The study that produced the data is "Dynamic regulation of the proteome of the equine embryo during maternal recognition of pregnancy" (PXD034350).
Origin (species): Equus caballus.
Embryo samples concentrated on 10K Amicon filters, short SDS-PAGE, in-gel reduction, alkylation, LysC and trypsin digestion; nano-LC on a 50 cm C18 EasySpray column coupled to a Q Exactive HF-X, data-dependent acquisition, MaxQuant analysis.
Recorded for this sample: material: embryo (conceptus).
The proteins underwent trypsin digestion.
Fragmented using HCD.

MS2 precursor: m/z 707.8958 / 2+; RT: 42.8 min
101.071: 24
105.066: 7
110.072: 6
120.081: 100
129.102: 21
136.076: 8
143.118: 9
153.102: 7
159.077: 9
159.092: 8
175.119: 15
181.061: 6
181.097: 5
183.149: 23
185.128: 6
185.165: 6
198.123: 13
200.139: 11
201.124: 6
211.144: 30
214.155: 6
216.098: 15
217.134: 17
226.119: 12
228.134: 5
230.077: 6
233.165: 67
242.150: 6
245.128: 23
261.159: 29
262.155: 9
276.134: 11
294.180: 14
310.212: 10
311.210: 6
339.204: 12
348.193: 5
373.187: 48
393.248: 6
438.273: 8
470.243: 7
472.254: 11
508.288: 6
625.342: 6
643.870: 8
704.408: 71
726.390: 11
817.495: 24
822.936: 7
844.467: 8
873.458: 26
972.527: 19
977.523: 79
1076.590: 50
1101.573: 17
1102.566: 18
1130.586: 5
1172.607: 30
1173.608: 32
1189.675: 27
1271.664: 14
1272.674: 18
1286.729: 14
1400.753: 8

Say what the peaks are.
101.071 a1, 120.081 immonium F, 175.119 y1, 183.149 int. PL-CO, 198.123 a2, 211.144 int. PL, 226.119 b2, 245.128 y2-NH3, 310.212 int. PLV, 311.210 a3, 339.204 b3, 438.273 b4, 470.243 int. PLVC[Carbamidomethyl], 508.288 y4, 643.870 y11^2+, 704.408 y6, 817.495 y7, 977.523 y8, 1076.590 y9, 1189.675 y10, 1286.729 y11

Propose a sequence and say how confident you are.
#1 [Carbamidomethyl]-APLVC[Carbamidomethyl]LPVFVSR: probable

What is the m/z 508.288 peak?
m/z 508.288: y4, the last 4 residues (FVSR), charge 1+.

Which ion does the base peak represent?
The ion immonium F gives the peak at m/z 120.081; it corresponds to the immonium ion of phenylalanine.

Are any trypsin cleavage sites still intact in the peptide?
No missed cleavages.